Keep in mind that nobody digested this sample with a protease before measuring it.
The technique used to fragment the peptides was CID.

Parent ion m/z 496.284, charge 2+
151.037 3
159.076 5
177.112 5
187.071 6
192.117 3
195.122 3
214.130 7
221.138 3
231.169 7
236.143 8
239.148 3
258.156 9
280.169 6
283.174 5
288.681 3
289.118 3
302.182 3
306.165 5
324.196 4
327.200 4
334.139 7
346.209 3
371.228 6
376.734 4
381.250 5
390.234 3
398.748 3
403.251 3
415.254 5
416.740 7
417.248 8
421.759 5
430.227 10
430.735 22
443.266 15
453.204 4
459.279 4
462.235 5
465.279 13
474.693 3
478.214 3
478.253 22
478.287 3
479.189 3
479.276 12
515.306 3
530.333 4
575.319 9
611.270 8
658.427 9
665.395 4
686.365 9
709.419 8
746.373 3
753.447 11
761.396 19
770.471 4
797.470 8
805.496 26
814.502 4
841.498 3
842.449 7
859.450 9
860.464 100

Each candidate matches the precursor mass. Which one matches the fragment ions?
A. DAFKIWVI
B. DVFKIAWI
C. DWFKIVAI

A fits best. Count of matched b and y ions: 13 for A, 3 for B and 2 for C.

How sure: confident, 99%
Ions assigned: a2+ = 159.076; b2+ = 187.071; y2+ = 231.169; b3+ = 334.139; y6++ = 403.251; y3+ = 417.248; b7++ = 430.735; b4+ = 462.235; y4+ = 530.333; b5+ = 575.319; y5+ = 658.427; b6+ = 761.396; y6+ = 805.496; b7-H2O+ = 842.449; b7+ = 860.464